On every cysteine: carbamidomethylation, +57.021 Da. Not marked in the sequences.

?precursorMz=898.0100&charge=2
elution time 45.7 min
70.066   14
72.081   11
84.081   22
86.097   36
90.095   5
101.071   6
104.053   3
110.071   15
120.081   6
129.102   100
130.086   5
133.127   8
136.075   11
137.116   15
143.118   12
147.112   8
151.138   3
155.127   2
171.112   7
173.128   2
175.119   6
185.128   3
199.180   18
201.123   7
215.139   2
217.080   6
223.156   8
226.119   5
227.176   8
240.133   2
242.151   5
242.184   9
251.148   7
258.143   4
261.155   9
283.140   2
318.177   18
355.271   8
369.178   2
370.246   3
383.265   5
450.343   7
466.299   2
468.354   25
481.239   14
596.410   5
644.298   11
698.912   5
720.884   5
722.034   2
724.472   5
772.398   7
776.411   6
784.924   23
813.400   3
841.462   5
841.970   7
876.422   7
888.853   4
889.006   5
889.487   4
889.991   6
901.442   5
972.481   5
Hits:
  ILKLQQVAEKYYGNK, 99%
Modified residues: none
Theoretical neutral mass: 1794.0040 Da
Precursor mass error: +0.8 ppm
Intensity explained: 75%
Bond coverage: 14 of 14
Source protein: UDP-N-acetylhexosamine pyrophosphorylase (UAP1, Q16222)
Taxon: Homo sapiens
Assigned peaks:
147.112 → y1
261.155 → y2
318.177 → y3
481.239 → y4
644.298 → y5
772.398 → y6
901.442 → y7
972.481 → y8
720.884 → y12++
784.924 → y13++
841.462 → y14++
227.176 → b2
355.271 → b3
468.354 → b4
596.410 → b5
724.472 → b6
129.102 → y1-H2O
130.086 → y1-NH3
776.411 → y13-NH3++
450.343 → b4-H2O
199.180 → a2
889.006 → p-H2O++
889.487 → p-NH3++
143.118 → internal VA-CO
171.112 → internal VA
240.133 → internal EK-H2O
242.151 → internal LQ
242.184 → internal LK
258.143 → internal EK
370.246 → internal KLQ
72.081 → V immonium
84.081 → K-NH3 immonium
86.097 → L/I immonium
101.071 → Q immonium
136.075 → Y immonium
841.970 → y14++ iso1
889.991 → p-NH3++ iso1

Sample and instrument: The biological source of the sample is Homo sapiens. Sample details: strain: U2OS; material: cells; method: SILAC labelling, Q Exactive. Protein cleavage by trypsin. Spectra were acquired by HCD fragmentation.